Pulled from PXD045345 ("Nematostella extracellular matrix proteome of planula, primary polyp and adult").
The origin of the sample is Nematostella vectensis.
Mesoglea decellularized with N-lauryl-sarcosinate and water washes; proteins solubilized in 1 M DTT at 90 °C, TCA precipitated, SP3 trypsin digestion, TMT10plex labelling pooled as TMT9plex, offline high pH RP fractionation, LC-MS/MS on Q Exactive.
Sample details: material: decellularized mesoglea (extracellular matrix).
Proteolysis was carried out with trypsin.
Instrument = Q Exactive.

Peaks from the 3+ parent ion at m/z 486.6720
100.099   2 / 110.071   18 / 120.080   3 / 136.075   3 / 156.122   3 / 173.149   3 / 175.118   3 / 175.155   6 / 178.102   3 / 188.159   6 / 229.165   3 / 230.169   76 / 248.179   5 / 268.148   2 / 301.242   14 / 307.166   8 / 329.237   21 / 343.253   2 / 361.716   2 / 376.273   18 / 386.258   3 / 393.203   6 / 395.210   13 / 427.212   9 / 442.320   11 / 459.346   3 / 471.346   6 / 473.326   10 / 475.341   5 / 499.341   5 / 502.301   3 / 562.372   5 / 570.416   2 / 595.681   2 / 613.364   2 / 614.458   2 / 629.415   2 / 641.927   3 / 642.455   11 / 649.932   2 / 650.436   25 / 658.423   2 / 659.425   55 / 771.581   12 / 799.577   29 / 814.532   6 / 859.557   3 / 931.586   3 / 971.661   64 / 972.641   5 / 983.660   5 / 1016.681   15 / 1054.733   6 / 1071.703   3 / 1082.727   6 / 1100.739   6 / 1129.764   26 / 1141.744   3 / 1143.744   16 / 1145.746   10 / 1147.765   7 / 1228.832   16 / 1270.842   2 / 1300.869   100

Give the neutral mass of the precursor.
1456.994 Da, which is the difference m/z − 1.00728 multiplied by 3.

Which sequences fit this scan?
[TMT6plex]-VLK[TMT6plex]PSVK[TMT6plex], confident, 99%

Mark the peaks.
[(230.169, "tag ion"), (301.242, "a1"), (329.237, "b1"), (376.273, "y1"), (442.320, "b2"), (475.341, "y2"), (562.372, "y3"), (659.425, "y4"), (771.581, "a3"), (799.577, "b3"), (983.660, "b5"), (1016.681, "y5"), (1054.733, "a6"), (1082.727, "b6"), (1129.764, "y6")]

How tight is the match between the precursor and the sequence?
The deviation from the calculated m/z of 486.6723 is -0.5 ppm.

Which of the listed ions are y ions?
y1, y2, y3, y4, y5 and y6.